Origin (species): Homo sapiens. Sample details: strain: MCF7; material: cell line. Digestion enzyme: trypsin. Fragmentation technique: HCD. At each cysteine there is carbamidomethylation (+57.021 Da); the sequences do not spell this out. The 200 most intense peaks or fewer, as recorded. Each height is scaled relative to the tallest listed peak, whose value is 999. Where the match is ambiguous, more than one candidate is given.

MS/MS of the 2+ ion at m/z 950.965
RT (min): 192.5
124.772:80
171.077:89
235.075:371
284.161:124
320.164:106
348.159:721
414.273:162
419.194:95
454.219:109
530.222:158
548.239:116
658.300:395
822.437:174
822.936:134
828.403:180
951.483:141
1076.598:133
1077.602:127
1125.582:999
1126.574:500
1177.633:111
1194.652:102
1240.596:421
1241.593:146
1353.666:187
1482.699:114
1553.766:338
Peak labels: 1125.582 -> y10, 348.159 -> b3, 1240.596 -> y11, 658.300 -> y5, 235.075 -> b2, 1553.766 -> y14, 1353.666 -> y12, 828.403 -> y7, 530.222 -> b5-H2O, 1241.593 -> y11 13C, 284.161 -> b3-CH4SO, 548.239 -> b5, 454.219 -> y3, 320.164 -> a3, 419.194 -> b4, 171.077 -> b2-CH4SO
Best candidate: M(+15.99)SIAELDPSIAVGFFCK (0.99)
Formula: C85H133N19O26S2
Calculated mass: 1899.9111 Da
Species: Homo sapiens
Order not shown by the fragments: M1-S2, P8-I10, A11-V12, G13-F14, F15-K17